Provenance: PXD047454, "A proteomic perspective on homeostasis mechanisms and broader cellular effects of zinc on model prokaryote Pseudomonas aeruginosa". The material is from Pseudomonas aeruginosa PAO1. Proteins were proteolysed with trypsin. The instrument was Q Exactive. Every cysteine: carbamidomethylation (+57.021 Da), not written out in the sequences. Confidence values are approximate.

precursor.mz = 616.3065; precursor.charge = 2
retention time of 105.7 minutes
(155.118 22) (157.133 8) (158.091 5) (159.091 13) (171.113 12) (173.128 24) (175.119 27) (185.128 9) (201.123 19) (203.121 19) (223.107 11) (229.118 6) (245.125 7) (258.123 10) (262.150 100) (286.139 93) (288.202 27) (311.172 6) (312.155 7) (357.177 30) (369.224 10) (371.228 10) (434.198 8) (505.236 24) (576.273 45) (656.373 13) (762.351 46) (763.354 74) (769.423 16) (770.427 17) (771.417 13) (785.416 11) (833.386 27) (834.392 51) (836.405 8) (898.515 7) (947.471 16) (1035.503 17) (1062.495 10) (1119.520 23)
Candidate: IGDLAWAAGDSR (high)
Modified residues: none
Theoretical neutral mass: 1230.5993 Da
Error: -0.7 ppm
Explained intensity: 54%
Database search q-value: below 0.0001
Precursor neutral mass: 1230.598 Da
Order taken from the database: I1-G2, G9-D10
Identified fragments:
internal-LA-CO 157.133
y1-NH3 158.091
W immonium 159.091
b2 171.113
y1 175.119
internal-LA 185.128
internal-DL-CO 201.123
internal-DL 229.118
y2-NH3 245.125
internal-AW 258.123
y2 262.150
b3 286.139
internal-GDLA 357.177
y4 434.198
y5 505.236
y6 576.273
y7 762.351
y8 833.386